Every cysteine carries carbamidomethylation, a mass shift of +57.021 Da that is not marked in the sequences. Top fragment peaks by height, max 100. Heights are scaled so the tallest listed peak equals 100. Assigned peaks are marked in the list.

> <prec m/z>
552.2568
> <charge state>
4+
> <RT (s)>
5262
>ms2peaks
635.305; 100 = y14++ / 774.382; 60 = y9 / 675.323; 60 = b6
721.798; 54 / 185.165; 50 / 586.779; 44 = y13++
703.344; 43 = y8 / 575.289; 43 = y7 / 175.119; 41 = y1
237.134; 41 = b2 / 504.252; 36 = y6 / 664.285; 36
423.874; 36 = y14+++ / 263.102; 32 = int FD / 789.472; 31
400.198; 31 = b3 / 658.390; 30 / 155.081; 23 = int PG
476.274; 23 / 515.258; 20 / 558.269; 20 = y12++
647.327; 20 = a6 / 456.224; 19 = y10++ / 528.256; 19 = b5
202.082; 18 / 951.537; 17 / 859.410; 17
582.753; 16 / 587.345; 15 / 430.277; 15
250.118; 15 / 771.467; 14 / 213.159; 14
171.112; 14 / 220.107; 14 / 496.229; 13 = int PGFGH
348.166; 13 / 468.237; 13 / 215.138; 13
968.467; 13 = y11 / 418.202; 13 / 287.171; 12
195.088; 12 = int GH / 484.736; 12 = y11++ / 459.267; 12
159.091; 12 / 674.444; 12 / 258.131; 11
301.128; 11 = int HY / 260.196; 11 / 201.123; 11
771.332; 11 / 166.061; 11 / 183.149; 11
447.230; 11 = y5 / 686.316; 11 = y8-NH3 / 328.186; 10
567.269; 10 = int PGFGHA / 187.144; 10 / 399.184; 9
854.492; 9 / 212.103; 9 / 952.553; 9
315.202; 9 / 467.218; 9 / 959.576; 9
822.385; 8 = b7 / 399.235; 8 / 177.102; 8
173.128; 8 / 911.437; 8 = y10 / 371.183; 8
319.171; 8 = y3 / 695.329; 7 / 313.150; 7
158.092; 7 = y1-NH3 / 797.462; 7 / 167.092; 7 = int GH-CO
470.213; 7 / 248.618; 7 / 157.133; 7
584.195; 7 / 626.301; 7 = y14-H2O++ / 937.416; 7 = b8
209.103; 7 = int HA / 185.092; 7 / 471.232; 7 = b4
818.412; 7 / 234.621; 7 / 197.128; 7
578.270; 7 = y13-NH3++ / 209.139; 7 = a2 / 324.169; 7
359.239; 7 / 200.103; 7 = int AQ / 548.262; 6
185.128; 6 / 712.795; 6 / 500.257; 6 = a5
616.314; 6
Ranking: {"VHYAGFFDPGFGHAQAGGAGSR": "probable"}
Molecular formula: C100H136N30O28
Matched intensity: 51%
Cleavages seen: 18 of 21
Protein: 2''-deoxycytidine 5''-triphosphate deaminase-like protein (SPO2498, Q5LQJ2)
Location: 279-300

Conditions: Species in the dataset: Alteromonas macleodii and Ruegeria pomeroyi DSS-3. Sample details: strain: DSS-3; material: cells; medium: acetate. The sample was digested using trypsin. Instrument used: Orbitrap Fusion.